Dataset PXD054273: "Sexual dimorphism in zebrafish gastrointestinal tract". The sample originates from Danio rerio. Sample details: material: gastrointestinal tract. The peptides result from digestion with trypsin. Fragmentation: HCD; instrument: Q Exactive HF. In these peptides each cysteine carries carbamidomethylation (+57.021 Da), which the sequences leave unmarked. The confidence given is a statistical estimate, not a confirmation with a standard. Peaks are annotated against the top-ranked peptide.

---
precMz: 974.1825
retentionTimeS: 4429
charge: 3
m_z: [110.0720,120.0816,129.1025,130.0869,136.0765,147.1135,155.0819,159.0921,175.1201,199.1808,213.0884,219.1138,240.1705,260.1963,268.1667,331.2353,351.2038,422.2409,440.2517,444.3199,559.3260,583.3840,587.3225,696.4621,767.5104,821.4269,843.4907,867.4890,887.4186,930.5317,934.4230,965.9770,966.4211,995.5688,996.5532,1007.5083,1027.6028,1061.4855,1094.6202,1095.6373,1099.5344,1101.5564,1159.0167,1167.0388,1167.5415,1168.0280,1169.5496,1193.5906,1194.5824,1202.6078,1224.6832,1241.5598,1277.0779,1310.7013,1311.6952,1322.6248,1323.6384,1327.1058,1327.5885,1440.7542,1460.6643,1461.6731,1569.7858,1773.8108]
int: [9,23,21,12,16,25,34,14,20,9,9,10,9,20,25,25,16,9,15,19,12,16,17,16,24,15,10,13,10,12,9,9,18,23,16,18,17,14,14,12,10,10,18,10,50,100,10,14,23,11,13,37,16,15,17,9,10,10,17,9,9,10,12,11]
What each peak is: y1 +K (147.1135) | y2 +L (260.1963) | y3 +A (331.2353) | y4 +L (444.3199) | y7 +M(ox)YL (867.4890) | y8 +Q (995.5688) | y9 +V (1094.6202) | y11 +SE (1310.7013) | b5 (583.3840) | b6 +L (696.4621) | b7 +A (767.5104) | b12 (1224.6832) | y1-H2O (129.1025) | y1-NH3 (130.0869) | immonium Y (136.0765) | y11 isotope (1311.6952)
What it could be:
- VKELLLAGPDSTQEESEVQM(ox)YLLALK (90%)
Modified residues: oxidation on M20; Error: +3.6 ppm; Share of listed intensity explained: 27%; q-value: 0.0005; Species: Danio rerio; Residues the ladder does not order: V1-L5, G8-T12, Q13-E15, S16-E17, M20-L22